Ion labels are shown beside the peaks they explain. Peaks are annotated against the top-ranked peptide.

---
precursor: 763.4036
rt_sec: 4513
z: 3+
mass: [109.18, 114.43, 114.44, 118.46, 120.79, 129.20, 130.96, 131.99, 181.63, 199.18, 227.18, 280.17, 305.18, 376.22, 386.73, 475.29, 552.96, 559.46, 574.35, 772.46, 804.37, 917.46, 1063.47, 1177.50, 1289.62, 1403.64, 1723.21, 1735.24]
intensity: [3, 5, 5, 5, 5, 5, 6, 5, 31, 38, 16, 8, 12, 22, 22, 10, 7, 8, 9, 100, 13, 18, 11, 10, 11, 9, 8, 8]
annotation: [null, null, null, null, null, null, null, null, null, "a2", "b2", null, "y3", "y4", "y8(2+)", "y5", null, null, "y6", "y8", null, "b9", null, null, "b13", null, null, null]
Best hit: ILSSDKDSALSGDNLPTVVATGK
Confidence: probable, 90%
Modifications: none
Chemical formula: C97H166N26O37
Calculated monoisotopic mass: 2287.1907 Da
Precursor error: -0.8 ppm
Cleavages seen: 8 of 22
Observed mass: 2287.189 Da

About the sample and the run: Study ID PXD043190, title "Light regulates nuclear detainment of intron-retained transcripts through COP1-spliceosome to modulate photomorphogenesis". The analysed material came from Arabidopsis thaliana. Sample details: genotype: DCS3 overexpression (HA tag); treatment: immunoprecipitation bait DCS3 (HA tag). Protein digestion was performed with trypsin. The mass spectrometer used was Orbitrap Fusion, with HCD as the fragmentation method.